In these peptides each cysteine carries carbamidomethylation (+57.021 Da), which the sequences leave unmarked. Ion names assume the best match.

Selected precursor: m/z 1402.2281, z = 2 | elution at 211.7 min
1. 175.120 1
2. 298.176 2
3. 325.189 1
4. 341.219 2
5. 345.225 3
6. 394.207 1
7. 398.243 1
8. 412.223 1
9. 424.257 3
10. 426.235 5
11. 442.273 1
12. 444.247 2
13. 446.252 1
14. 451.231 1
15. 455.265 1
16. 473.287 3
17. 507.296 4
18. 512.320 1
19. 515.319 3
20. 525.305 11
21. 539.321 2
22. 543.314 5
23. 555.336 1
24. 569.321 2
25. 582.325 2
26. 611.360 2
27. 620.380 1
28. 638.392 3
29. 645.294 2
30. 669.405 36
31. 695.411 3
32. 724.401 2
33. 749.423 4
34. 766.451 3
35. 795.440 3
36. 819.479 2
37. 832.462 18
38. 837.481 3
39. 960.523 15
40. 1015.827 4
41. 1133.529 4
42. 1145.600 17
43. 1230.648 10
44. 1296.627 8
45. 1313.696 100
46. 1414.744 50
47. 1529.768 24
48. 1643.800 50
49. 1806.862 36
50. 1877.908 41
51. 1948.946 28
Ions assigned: 175.120 = y1; 345.225 = y3; 473.287 = y4; 669.405 = y6; 832.462 = y7; 960.523 = y8; 1145.600 = y10; 1313.696 = y12; 1414.744 = y13; 1529.768 = y14; 1643.800 = y15; 1806.862 = y16; 1877.908 = y17; 1948.946 = y18; 444.247 = b5; 543.314 = b6; 298.176 = b3-H2O; 426.235 = b5-H2O; 525.305 = b6-H2O; 638.392 = b7-H2O; 695.411 = b8-H2O; 766.451 = b9-H2O; 837.481 = b10-H2O; 515.319 = a6; 325.189 = internal PVQ; 341.219 = internal IAGV; 645.294 = internal PAGQQY
Possible peptides:
  TTIAGVIGAAAAYNDTPAGQQYPVQGLR (confidence 99%)
Molecular formula: C123H195N35O40
Backbone bonds with an ion: 16 of 27
Observed mass: 2802.442 Da
Order not fixed by the main ion series: T1-G5, I7-A10, P17-A18, G19-Q20, P23-V24, G26-L27

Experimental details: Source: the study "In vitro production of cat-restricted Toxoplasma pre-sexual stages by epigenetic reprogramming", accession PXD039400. The study's record names Homo sapiens and Toxoplasma gondii RH. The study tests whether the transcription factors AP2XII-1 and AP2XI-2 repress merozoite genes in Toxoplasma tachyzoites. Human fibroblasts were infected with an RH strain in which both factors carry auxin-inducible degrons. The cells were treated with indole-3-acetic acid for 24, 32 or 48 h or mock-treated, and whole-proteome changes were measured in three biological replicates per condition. The sample: strain: RH AP2XII-1 mAID / AP2XI-2 mAID; material: infected human foreskin fibroblast cells; genotype: AP2XII-1 and AP2XI-2 conditional double knockdown (auxin-inducible degron); treatment: indole-3-acetic acid (AP2 depletion); time: 48 h; medium: DMEM with 10% fetal bovine serum. Digestion was done with trypsin. Measurements were performed with Q Exactive HF as the instrument.